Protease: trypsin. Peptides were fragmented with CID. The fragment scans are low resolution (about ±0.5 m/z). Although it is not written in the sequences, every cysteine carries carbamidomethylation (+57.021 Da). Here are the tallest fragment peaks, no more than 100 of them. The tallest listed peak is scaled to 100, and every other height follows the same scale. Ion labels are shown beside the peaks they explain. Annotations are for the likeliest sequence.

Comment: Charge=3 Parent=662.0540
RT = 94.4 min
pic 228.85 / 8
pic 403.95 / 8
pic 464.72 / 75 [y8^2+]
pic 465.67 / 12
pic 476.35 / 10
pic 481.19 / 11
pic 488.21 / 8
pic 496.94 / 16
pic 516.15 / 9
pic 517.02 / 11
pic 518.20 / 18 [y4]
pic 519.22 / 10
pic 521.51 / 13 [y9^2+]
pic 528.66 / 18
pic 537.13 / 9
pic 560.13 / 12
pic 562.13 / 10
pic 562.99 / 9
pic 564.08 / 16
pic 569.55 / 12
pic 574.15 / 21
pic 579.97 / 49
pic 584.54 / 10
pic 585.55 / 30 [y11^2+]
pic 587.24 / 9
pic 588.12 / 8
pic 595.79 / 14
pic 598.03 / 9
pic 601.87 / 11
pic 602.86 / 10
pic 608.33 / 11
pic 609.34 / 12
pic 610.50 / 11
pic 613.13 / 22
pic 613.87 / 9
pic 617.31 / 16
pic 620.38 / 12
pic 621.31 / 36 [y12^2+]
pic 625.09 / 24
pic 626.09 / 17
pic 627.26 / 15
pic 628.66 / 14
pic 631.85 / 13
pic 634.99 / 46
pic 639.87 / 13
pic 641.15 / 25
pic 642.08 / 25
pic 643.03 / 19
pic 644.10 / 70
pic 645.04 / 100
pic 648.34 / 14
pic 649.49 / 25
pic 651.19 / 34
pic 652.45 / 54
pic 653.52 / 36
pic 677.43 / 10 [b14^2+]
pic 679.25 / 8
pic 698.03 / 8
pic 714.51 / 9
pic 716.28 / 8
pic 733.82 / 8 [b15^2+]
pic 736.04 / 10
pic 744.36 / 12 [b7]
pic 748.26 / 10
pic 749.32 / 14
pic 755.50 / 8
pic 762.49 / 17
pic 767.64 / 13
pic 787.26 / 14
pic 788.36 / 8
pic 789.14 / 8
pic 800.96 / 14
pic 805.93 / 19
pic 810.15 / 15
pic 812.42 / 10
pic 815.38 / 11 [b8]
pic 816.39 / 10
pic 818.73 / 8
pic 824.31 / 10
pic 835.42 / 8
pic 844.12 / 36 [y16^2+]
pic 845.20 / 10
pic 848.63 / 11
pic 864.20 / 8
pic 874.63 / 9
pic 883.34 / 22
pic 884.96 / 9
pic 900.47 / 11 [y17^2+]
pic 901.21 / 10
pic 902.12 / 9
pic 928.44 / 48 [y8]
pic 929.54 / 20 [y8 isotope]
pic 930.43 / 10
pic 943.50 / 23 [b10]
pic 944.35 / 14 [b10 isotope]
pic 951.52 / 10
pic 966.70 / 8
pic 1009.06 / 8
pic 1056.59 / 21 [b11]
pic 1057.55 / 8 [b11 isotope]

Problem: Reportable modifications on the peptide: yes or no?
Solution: None.

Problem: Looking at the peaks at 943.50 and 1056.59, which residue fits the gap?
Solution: A gap of 113.09 fits leucine or isoleucine (L/I), residue mass 113.08.

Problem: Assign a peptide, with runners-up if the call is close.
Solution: ALILYVAAGALPEALETLR
Confidence in the match: 99%

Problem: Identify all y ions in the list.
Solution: y4, y8, y9, y11, y12, y16 and y17.

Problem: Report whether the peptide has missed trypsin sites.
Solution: The peptide contains none.

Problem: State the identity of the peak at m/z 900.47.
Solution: At m/z 900.47 the ion is y17^2+, which denotes the last 17 residues (ILYVAAGALPEALETLR), charge 2+.

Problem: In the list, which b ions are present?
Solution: b7, b8, b10, b11, b14 and b15.